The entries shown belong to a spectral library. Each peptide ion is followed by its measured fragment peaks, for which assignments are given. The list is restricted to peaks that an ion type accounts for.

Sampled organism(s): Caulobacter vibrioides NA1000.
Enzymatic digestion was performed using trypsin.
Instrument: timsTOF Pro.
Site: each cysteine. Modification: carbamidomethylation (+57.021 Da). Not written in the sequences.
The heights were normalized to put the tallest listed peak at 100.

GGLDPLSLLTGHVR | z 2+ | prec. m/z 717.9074
(1092.6544,100.0) y(10)
(882.5201,51.2) y(8)
(569.3146,28.0) y(5)
(468.2646,27.7) y(4)
(553.2935,24.7) b(6)
(682.3972,13.6) y(6)
(995.6003,13.2) y(9)
(343.1623,10.6) b(4)
(866.4987,9.5) b(9)
(640.3260,9.1) b(7)
(440.2202,7.1) b(5)
(795.4870,7.0) y(7)
(708.9050,5.8) precursor-H2O++
(325.1468,5.0) b(4)-H2O
(228.1357,4.1) b(3)
(865.4755,3.4) y(8)-NH3
Probability: 0.99

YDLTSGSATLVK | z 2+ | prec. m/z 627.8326
(863.4836,100.0) y(9)
(762.4354,93.0) y(8)
(675.4016,41.3) y(7)
(976.5692,27.0) y(10)
(619.3308,16.4) precursor-NH3++
(251.1014,15.2) a(2)
(392.1784,13.5) b(3)
(475.2161,9.5) b(4)-H2O
(493.2321,8.6) b(4)
(618.8223,8.0) precursor-H2O++
(1091.6012,6.8) y(11)
(279.0995,5.5) b(2)
(618.3881,5.4) y(6)
(1073.5892,3.9) y(11)-H2O
(991.4745,3.4) b(10)-H2O
(460.3170,3.2) y(4)
(724.3198,3.1) b(7)
(364.1887,3.0) a(3)
(562.2446,2.6) b(5)-H2O
Probability: 0.99

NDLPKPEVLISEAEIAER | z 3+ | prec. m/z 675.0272
(688.3596,100.0) y(6)
(904.4341,98.6) y(8)
(893.4728,74.6) b(8)
(1006.5590,65.7) b(9)
(617.3227,55.8) y(5)
(664.4017,52.3) PKPEVL internal
(817.4068,52.1) y(7)
(1017.5186,42.6) y(9)
(551.3149,37.9) b(10)-H2O++
(488.2839,32.3) y(4)
(1119.6371,20.9) b(10)
(595.3372,18.3) b(11)-NH3++
(343.1614,12.1) b(3)
(876.4476,10.5) b(8)-NH3
(794.4055,10.2) b(7)
(375.1942,9.7) y(3)
(226.1554,7.7) PK internal
(865.4736,7.6) a(8)
(728.3828,6.7) y(13)++
(800.3890,6.3) y(7)-NH3
(669.0222,4.7) precursor-H2O+++
(599.3134,4.5) y(5)-H2O
Probability: 0.99

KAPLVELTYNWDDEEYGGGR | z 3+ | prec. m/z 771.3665
(509.2462,100.0) y(5)
(997.3842,94.1) y(9)
(346.1827,88.8) y(4)
(882.3577,72.4) y(8)
(1129.6255,71.4) b(10)
(1183.4652,66.1) y(10)
(638.2890,61.3) y(6)
(751.4720,47.0) b(7)
(1015.5799,45.5) b(9)
(638.3878,38.5) b(6)
(1315.7095,38.1) b(11)
(767.3282,37.6) y(7)
(509.3448,36.8) b(5)
(834.5030,34.7) b(8)-H2O
(1674.7987,22.9) b(14)
(979.3716,22.1) y(9)-H2O
(2095.9248,19.9) y(18)-NH3
(2165.9944,19.4) y(19)-H2O
(410.2745,14.6) b(4)
(310.2139,14.1) PLV internal
(1460.5698,13.9) y(12)
(1297.5093,13.1) y(11)
(583.7276,12.5) y(10)-NH3++
(499.2917,11.8) b(9)-H2O++
(1545.7573,10.2) b(13)
(1656.6816,8.5) y(14)-H2O
(610.3906,8.2) a(6)
(278.1139,7.8) YN internal
(417.1430,7.3) WDD internal
(379.1628,7.1) TYN internal
(852.5169,7.1) b(8)
(481.3526,7.0) a(5)
(653.3845,6.7) PLVELT internal
(997.5770,6.7) b(9)-H2O
(837.8623,6.6) y(14)++
(579.2237,6.4) YNWD internal
(715.8666,6.4) b(12)++
(1785.7380,6.3) y(15)-H2O
(1056.9792,6.2) y(18)++
Probability: 0.99

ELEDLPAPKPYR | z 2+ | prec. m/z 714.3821
(1427.7540,100.0) precursor
(828.4722,72.3) y(7)
(660.3826,16.7) y(5)
(487.2021,14.7) b(4)
(941.5548,14.5) y(8)
(435.2369,8.8) y(3)
(731.4205,6.4) y(6)
(705.3699,6.2) precursor-H2O++
(572.2966,5.5) a(5)
(600.2869,5.2) b(5)
(1185.6200,5.1) y(10)
(354.1679,4.8) b(3)-H2O
(358.1602,4.6) LED internal
(469.1945,4.5) b(4)-H2O
(582.2742,3.6) b(5)-H2O
(215.1389,3.1) a(2)
(1056.5945,2.6) y(9)
(697.3454,2.3) b(6)
(225.1224,2.1) b(2)-H2O
(372.1787,2.1) b(3)
(394.2466,1.8) PAPK internal
(545.3153,1.3) y(4)-H2O
(584.3071,1.2) y(10)-H2O++
(649.8569,1.2) y(11)++
Probability: 0.99